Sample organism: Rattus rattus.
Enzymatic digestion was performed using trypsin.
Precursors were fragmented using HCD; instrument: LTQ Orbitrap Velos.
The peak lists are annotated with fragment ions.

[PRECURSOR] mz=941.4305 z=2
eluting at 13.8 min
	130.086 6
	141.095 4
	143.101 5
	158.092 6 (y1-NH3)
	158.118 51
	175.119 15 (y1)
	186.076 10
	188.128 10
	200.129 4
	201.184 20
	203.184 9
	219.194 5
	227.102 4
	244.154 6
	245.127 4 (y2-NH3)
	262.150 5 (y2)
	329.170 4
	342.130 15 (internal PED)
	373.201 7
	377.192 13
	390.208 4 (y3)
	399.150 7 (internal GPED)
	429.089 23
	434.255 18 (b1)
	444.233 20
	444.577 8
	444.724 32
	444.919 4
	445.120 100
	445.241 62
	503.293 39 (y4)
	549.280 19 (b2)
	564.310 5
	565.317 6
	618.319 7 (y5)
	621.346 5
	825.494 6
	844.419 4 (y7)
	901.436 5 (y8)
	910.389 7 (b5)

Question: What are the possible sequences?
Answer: [iTRAQ8plex]-EDSC[Carbamidomethyl]NAGPEDIQSR
Confidence: 99%